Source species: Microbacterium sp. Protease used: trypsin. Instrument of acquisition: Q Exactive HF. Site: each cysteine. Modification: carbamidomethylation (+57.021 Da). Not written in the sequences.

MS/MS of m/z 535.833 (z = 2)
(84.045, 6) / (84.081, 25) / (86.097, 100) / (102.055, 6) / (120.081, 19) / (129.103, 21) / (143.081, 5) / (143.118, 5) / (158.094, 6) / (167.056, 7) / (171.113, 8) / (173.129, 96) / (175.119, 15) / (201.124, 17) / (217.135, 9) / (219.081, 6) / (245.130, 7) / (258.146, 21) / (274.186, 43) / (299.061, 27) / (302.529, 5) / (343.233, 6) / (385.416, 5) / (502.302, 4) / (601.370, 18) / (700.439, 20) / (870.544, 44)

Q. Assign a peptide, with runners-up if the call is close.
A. SIGLVVLDVR
ID confidence: 99%

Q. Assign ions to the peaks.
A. 86.097 imm(L/I); 173.129 a2; 870.544 y8; 274.186 y2; 258.146 b3; 700.439 y6; 601.370 y5; 201.124 b2; 175.119 y1; 171.113 IG internal; 158.094 y1-NH3; 143.118 IG-CO internal; 502.302 y4

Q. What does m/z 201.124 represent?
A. m/z 201.124 represents b2, namely the first 2 residues (SI), charge 1+.

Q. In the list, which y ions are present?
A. y1, y2, y4, y5, y6 and y8.

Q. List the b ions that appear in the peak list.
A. b2 and b3.